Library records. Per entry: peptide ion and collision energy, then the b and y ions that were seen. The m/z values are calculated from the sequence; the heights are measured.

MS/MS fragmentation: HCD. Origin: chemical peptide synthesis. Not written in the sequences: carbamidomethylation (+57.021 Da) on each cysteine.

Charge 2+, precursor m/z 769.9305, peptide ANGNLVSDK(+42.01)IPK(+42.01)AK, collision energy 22
(147.113; 5) (y1)
(186.087; 2) (b2)
(218.150; 5) (y2)
(357.152; 7) (b4)
(388.255; 1) (y3)
(470.236; 13) (b5)
(485.308; 100) (y4)
(569.304; 20) (b6)
(598.392; 13) (y5)
(656.336; 4) (b7)
(677.390; 7) (y12 2+)
(768.498; 9) (y6)
(771.363; 4) (b8)
(883.525; 15) (y7)
(941.469; 6) (b9)
(970.557; 96) (y8)
(1054.553; 31) (b10)
(1069.625; 49) (y9)
(1182.709; 10) (y10)
(1353.774; 2) (y12)
(1392.748; 4) (b13)

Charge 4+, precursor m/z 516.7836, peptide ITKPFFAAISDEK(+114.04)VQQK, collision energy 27
(147.113; 23) (y1)
(215.139; 25) (b2)
(275.171; 22) (y2)
(367.715; 10) (b6 2+)
(372.722; 12) (y5 2+)
(396.879; 4) (y9 3+)
(403.230; 53) (y3)
(437.243; 14) (y6 2+)
(438.753; 16) (b8 2+)
(494.757; 12) (y7 2+)
(502.298; 54) (y4)
(538.273; 70) (y8 2+)
(574.633; 15) (y14 3+)
(587.355; 12) (b5)
(594.815; 48) (y9 2+)
(617.332; 21) (y15 3+)
(630.333; 47) (y10 2+)
(651.014; 37) (y16 3+)
(660.845; 4) (b12 2+)
(665.852; 39) (y11 2+)
(734.424; 17) (b6)
(739.386; 9) (y12 2+)
(744.436; 24) (y5)
(781.914; 4) (b13 2+)
(805.461; 24) (b7)
(812.920; 4) (y13 2+)
(861.446; 100) (y14 2+)
(873.479; 14) (y6)
(876.498; 46) (b8)
(988.506; 22) (y7)
(1075.538; 55) (y8)
(1188.622; 7) (y9)
(1259.659; 5) (y10)
(1330.696; 3) (y11)

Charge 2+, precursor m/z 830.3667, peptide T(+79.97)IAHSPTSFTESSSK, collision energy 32
(147.113; 14) (y1)
(234.145; 11) (y2)
(321.177; 11) (y3)
(408.209; 16) (y4)
(537.251; 7) (y5)
(638.299; 5) (y6)
(647.799; 50) (y12 2+)
(683.318; 15) (y13 2+)
(872.400; 6) (y8)
(1070.500; 100) (y10)
(1157.532; 51) (y11)
(1294.591; 18) (y12)
(1365.628; 4) (y13)

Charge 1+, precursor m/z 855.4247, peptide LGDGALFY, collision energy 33
(171.113; 22) (b2)
(182.081; 17) (y1)
(286.140; 59) (b3)
(329.150; 94) (y2)
(343.161; 51) (b4)
(414.198; 100) (b5)
(527.282; 37) (b6)
(674.351; 8) (b7)

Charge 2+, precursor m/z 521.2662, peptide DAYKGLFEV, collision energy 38
(118.086; 100) (y1)
(187.071; 24) (b2)
(247.129; 4) (y2)
(350.135; 14) (b3)
(394.197; 3) (y3)
(478.230; 8) (b4)
(535.251; 34) (b5)
(648.335; 44) (b6)
(692.398; 10) (y6)
(795.404; 11) (b7)
(855.461; 5) (y7)
(924.446; 3) (b8)

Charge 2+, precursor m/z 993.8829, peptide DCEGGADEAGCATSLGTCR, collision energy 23
(335.150; 9) (y2)
(405.107; 9) (b3)
(436.197; 9) (y3)
(493.219; 100) (y4)
(590.188; 36) (b6)
(606.303; 36) (y5)
(693.335; 64) (y6)
(705.214; 9) (b7)
(791.833; 27) (y16 2+)
(794.383; 36) (y7)
(834.257; 27) (b8)
(856.354; 55) (y17 2+)
(905.294; 55) (b9)
(1025.450; 27) (y9)
(1082.472; 100) (y10)
(1153.509; 45) (y11)
(1282.551; 9) (y12)